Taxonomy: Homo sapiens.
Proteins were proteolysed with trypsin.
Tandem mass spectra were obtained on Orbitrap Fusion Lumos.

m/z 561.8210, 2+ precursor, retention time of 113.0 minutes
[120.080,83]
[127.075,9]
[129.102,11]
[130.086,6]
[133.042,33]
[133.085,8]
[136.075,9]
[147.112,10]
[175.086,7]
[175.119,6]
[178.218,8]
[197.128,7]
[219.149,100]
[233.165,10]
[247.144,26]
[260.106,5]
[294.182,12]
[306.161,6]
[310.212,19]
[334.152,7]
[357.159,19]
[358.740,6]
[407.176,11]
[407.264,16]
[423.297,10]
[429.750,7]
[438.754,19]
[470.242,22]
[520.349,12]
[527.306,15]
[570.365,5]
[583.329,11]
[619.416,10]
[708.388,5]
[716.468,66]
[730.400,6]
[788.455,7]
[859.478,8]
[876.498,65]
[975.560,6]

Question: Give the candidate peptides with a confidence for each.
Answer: FVC[Carbamidomethyl]PVILFK
How sure: very strong

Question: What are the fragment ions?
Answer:
mz,ion
219.149,a2
120.080,imm F
716.468,y6
876.498,y7
133.042,imm C(cam)
247.144,b2
470.242,int. C[Carbamidomethyl]PVI
438.754,y7 2+
357.159,int. VC[Carbamidomethyl]P
310.212,y5 2+
407.264,y3
294.182,y2
520.349,y4
407.176,b3
129.102,y1-H2O
423.297,int. PVIL
147.112,y1
619.416,y5
859.478,y7-NH3
197.128,int. PV
975.560,y8
358.740,y6 2+
130.086,y1-NH3
570.365,int. PVILF
260.106,int. VC[Carbamidomethyl]